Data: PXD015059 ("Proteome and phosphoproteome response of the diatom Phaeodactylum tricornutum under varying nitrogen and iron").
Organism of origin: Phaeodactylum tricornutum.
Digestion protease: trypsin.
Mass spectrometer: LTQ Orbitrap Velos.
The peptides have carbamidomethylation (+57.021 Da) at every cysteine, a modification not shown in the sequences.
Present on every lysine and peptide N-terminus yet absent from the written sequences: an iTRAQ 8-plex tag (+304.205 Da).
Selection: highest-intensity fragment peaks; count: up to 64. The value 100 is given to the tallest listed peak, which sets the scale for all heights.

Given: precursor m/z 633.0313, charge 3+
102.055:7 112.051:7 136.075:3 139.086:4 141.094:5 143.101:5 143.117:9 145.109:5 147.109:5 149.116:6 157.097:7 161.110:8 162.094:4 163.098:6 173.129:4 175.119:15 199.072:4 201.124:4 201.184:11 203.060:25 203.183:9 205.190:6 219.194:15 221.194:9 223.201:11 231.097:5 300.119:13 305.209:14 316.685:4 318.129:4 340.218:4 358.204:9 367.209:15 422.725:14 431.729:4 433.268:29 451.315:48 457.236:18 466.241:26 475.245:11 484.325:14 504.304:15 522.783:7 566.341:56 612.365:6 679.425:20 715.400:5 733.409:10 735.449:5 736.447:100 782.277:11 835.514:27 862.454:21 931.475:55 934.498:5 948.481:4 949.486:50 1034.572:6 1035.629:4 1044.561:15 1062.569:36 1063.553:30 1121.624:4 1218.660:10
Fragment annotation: y1 +K = 451.315 | y2 +D = 566.341 | y3 +L = 679.425 | y3^2 = 340.218 | y4 +G = 736.447 | y5 +V = 835.514 | y7 +SL = 1035.629 | b1 +Q = 433.268 | b2 +A = 504.304 | b4 +QT = 733.409 | b5 +E = 862.454 | b6 +S = 949.486 | b7 +L = 1062.569 | b9 +VG = 1218.660 | b4-18 = 715.400 | b6-18 = 931.475 | b7-18 = 1044.561 | a7 = 1034.572 | internal VG = 157.097 | internal SL-28 = 173.129 | internal SL = 201.124 | internal TE = 231.097 | internal TES-18 = 300.119 | internal TES = 318.129 | immonium E = 102.055 | whole tag = 305.209
Top hit: QAQTESLVGLDK
P(correct): 99%
Modifications: only the fixed ones | Elemental formula: C68[13C]14H141N21[15N]2O27 | Calculated mass: 1896.0778 Da | Mass error: -3.0 ppm | Intensity explained: 61% | Backbone bonds with an ion: 10 of 11 | Protein: Chromosome partition protein Smc (PHATRDRAFT_40467, B7GBI3) | Position in protein: 156-167 | Taxon: Phaeodactylum tricornutum | Precursor neutral mass: 1896.072 Da | Residues whose order the peaks leave open: Q3-T4